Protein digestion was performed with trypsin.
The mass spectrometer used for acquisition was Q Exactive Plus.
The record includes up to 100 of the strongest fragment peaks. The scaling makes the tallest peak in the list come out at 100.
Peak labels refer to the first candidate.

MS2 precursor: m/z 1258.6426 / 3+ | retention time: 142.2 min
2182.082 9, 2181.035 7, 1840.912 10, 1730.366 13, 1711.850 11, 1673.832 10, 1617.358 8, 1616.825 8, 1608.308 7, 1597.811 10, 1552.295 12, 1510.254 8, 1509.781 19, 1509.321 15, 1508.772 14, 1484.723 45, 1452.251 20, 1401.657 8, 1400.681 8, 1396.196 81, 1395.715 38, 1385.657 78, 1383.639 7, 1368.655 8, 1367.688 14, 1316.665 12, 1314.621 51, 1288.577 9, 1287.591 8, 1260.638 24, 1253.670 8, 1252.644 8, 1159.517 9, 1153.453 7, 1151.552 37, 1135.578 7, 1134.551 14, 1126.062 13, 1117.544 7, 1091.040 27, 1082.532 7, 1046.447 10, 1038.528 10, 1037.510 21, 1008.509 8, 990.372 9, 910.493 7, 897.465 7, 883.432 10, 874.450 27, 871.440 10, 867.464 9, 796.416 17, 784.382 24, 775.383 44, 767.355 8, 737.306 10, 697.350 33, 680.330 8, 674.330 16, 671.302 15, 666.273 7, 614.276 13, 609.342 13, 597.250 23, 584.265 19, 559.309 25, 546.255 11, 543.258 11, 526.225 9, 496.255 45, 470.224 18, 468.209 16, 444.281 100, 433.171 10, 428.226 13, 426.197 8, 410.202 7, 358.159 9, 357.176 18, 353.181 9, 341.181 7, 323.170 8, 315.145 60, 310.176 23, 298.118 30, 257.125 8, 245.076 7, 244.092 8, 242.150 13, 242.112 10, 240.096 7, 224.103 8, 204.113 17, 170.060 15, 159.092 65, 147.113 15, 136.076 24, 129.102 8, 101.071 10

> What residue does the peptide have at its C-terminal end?
Lysine (K).

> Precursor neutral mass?
3772.906 Da, from (m/z − 1.00728) × 3.

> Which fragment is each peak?
147.113: y1, 310.176: y2, 496.255: y3, 609.342: y4, 910.493: y7, 1252.644: y10, 1367.688: y11, 897.465: y15^2, 1126.062: y19^2, 1316.665: y23^2, 1395.715: y25^2, 1452.251: y26^2, 1508.772: y27^2, 1552.295: y28^2, 1673.832: y30^2, 1730.366: y31^2, 315.145: b2, 428.226: b3, 543.258: b4, 671.302: b5, 871.440: b7, 129.102: y1-H2O, 1117.544: y19-NH3^2, 298.118: b2-NH3, 526.225: b4-NH3, 357.176: int QLD, 101.071: immonium Q, 136.076: immonium Y, 159.092: immonium W

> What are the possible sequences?
WQLDQSLIGTNPGLGFRPLPSEDNVESTLIWYK - almost certain, 99%

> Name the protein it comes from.
AAEL010145-PC (AaeL_AAEL010145, A0A1S4FPU8), residues 87 to 119; number of other genes with the same peptide: 1.

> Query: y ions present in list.
y1, y2, y3, y4, y7, y10, y11, y15, y19, y23, y25, y26, y27, y28, y30 and y31.